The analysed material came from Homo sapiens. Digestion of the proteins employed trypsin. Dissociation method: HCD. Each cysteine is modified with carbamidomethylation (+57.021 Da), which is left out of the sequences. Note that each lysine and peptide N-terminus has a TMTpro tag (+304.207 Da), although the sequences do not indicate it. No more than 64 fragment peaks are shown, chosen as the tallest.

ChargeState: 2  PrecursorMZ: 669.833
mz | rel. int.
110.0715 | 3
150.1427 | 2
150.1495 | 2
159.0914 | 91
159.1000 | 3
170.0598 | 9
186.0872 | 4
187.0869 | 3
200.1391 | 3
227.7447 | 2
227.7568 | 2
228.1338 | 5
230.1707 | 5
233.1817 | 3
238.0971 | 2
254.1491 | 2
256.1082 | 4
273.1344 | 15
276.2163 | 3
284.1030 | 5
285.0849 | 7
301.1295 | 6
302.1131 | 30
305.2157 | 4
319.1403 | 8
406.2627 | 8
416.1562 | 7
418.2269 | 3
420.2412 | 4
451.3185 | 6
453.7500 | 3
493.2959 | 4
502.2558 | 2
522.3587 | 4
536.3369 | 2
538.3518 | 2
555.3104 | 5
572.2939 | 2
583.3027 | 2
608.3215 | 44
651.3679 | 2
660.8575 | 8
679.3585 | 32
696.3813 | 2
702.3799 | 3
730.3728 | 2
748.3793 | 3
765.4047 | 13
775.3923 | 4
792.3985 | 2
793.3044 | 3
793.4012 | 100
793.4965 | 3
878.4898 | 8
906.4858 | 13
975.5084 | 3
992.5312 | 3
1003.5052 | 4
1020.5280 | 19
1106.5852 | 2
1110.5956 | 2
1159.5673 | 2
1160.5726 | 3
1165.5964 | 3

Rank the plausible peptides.
TSDANINWN [99%]

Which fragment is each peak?
793.40: b5, 159.09: immonium W, 608.32: b3, 679.36: b4, 302.11: y2-17, 1020.53: b7, 765.40: a5, 906.49: b6, 406.26: b1, 319.14: y2, 878.49: a6, 416.16: y3-17, 301.13: y2-18, 228.13: internal-NI, 775.39: b5-18, 1003.51: b7-17, 305.22: cleaved tag, 493.30: b2, 186.09: internal-AN, 200.14: internal-NI-28, 992.53: a7, 651.37: a4

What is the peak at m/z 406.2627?
m/z 406.2627 is due to b1, that is, the first residue (T), charge 1+.

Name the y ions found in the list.
y2.

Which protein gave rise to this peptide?
Serotransferrin (TF, Q29443, Bos taurus), residues 457 to 465.

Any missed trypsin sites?
Missed sites: 0.